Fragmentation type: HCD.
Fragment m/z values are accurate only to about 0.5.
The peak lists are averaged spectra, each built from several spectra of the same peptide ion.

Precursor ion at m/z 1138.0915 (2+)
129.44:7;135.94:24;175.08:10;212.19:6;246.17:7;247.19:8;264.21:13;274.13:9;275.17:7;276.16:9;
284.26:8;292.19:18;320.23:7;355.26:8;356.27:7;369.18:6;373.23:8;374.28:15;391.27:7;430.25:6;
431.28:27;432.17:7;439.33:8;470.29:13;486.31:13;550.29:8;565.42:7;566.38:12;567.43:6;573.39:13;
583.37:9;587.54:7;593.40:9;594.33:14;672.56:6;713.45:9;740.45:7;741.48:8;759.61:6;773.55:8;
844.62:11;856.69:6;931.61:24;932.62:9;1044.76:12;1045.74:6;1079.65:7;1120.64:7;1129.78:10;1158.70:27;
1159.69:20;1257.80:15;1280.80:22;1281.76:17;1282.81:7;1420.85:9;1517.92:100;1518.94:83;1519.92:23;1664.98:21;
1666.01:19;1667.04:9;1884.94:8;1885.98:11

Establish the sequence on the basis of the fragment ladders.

A precursor at m/z 1138.0915 with charge 2+ means a neutral mass of 2274.168 Da.

In the y series, reading runs from the C-terminus and begins at water plus a proton (19.018):
y1 175.08: +156.06 = R
y2 276.16: +101.08 = T
y4 486.31: +210.15 = maybe L/I + P; order not shown
y5 573.39: +87.08 = S
y6 672.56: +99.17 = V
y7 773.55: +100.99 = T
y8 844.62: +71.07 = A
y9 931.61: +86.99 = S
y10 1044.76: +113.15 = L/I
y11 1158.70: +113.94 = N
y12 1257.80: +99.10 = V
y13 1420.85: +163.05 = Y
y14 1517.92: +97.07 = P
y15 1664.98: +147.06 = F
y17 1884.94: +219.96 = maybe G + Y; order not shown
Delta mass, final y ion to intact peptide (MH+): 390.24 = a gap, not read here

The b ions, taken from the N-terminus, build up from a proton (1.007):
b2 292.19: +291.18 = maybe K/Q + Y; order not shown
b3 391.27: +99.08 = V

From these steps alone: [291.18 Da]V[219.96 Da]FPYVNLSATVS[210.15 Da]TR. Mass does not tell L from I, so L stands for either.

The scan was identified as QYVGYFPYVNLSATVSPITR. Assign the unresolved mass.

291.18: QY, 291.122 by calculation
219.96: GY, 220.085 by calculation
210.15: PI, 210.137 by calculation
Calculated mass 2274.168 Da; observed 2274.168 Da.

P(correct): 98%
Peak assignments: 175.08 (y_1+); 276.16 (y_2+); 486.31 (y_4+); 573.39 (y_5+); 672.56 (y_6+); 773.55 (y_7+); 844.62 (y_8+); 931.61 (y_9+); 1044.76 (y_10+); 1158.70 (y_11+); 1257.80 (y_12+); 1420.85 (y_13+); 1517.92 (y_14+); 759.61 (y_14++); 1664.98 (y_15+); 1884.94 (y_17+); 292.19 (b_2+); 391.27 (b_3+); 274.13 (b_2-H2O+); 373.23 (b_3-H2O+); 374.28 (b_3-NH3+); 430.25 (b_4-H2O+); 431.28 (b_4-NH3+); 593.40 (b_5-H2O+); 594.33 (b_5-NH3+); 740.45 (b_6-H2O+); 741.48 (b_6-NH3+); 264.21 (a_2+); 583.37 (a_5+); 432.17 (b_4-NH3+ iso1); 932.62 (y_9+ iso1); 1045.74 (y_10+ iso1); 1159.69 (y_11+ iso1); 1518.94 (y_14+ iso1); 1666.01 (y_15+ iso1); 1885.98 (y_17+ iso1)